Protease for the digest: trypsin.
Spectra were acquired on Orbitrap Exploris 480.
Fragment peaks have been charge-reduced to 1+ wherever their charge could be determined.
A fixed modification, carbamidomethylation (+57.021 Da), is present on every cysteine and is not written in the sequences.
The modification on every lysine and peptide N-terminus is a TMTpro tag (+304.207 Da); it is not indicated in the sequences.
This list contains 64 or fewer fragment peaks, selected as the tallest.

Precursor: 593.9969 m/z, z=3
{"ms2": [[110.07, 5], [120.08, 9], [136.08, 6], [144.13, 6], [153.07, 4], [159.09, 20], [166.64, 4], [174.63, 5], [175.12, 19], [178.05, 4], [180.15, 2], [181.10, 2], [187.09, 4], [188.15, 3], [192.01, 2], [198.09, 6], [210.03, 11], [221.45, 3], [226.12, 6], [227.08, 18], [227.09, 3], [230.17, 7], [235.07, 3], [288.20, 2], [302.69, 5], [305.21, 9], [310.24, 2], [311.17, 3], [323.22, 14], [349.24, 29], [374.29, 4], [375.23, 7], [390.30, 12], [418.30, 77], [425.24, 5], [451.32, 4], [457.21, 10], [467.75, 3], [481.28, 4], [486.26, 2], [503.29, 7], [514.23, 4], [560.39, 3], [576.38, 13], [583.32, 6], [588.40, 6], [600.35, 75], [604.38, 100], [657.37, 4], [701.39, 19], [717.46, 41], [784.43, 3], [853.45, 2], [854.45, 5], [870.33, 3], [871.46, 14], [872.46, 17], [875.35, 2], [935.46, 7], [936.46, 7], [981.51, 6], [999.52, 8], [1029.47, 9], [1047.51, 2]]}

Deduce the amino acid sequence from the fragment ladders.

Given a precursor m/z of 593.9969 and a charge of 3+, the neutral mass equals 1778.969 Da.

We read the y series from the C-terminus, starting from water plus a proton (19.018):
y1 175.12: +156.10 = R
y2 288.20: +113.08 = L/I
y3 375.23: +87.03 = S
y4 503.29: +128.06 = Q
y5 600.35: +97.06 = P
y6 701.39: +101.04 = T
y8 935.46: +234.07 = a gap that fits M(+15.99) + S (order open)
Subtracting the last y ion from MH+: 844.52 = an unassigned stretch

b ions in order from the N-terminus, measured from a proton (1.007):
b1 418.30: +417.29 = L/I with the terminal +304.21
b2 604.38: +186.08 = W
b3 717.46: +113.08 = L/I

Joining the ladders at b 717.46 and y 935.46: 128.06 = Q

Together the steps give LWLQ<gap 234.07>TPQSLR, with each open stretch written as its mass. L = Leu or Ile.

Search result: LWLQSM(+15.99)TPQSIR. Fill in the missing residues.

SM(+15.99) weighs 234.067, for the gap of 234.07.
The peptide's calculated mass is 1778.967 Da.

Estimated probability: 0.99
Peak annotations: 604.38 -> b2, 418.30 -> b1, 600.35 -> y5, 717.46 -> b3, 159.09 -> immonium W, 701.39 -> y6, 175.12 -> y1, 871.46 -> y8-CH4SO, 576.38 -> a2, 390.30 -> a1, 305.21 -> intact tag, 999.52 -> y9-CH4SO, 503.29 -> y4, 936.46 -> y8 isotope, 935.46 -> y8, 375.23 -> y3, 226.12 -> int PQ, 583.32 -> y5-NH3, 784.43 -> y7-CH4SO, 235.07 -> int SM(+15.99), 486.26 -> y4-NH3, 288.20 -> y2